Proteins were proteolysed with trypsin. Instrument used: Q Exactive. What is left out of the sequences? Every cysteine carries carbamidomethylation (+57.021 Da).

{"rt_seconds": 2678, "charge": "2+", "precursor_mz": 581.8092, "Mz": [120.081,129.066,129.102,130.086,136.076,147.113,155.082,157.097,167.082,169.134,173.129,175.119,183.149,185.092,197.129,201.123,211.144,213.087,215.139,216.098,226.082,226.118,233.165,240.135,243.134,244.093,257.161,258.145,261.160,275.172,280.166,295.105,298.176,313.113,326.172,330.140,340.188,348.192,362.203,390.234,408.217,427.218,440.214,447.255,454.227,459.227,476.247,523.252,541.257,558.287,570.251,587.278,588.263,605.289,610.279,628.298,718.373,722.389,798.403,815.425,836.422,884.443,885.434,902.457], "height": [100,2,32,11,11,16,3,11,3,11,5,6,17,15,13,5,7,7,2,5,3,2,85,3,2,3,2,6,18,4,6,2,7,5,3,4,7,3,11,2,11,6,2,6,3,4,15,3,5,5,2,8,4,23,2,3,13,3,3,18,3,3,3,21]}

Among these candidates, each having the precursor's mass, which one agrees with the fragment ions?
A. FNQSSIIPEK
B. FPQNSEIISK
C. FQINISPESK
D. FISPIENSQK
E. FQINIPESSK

D, i.e. FISPIENSQK. Matches (b and y ions) = 1 for A, 1 for B, 1 for C, 11 for D and 1 for E.

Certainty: very high
Identified fragments:
147.113	y1
275.172	y2
362.203	y3
476.247	y4
605.289	y5
718.373	y6
815.425	y7
408.217	y7^2
902.457	y8
261.160	b2
348.192	b3
129.102	y1-18
130.086	y1-17
257.161	y2-18
258.145	y2-17
587.278	y5-18
588.263	y5-17
798.403	y7-17
884.443	y8-18
885.434	y8-17
233.165	a2
157.097	internal-SP-28
167.082	internal-SP-18
173.129	internal-IS-28
183.149	internal-PI-28
185.092	internal-SP
201.123	internal-IS
211.144	internal-PI
215.139	internal-IE-28
216.098	internal-SQ
226.082	internal-EN-18
243.134	internal-IE
244.093	internal-EN
280.166	internal-ISP-18
298.176	internal-ISP
330.140	internal-NSQ
340.188	internal-PIE
427.218	internal-SPIE
454.227	internal-PIEN
120.081	imm F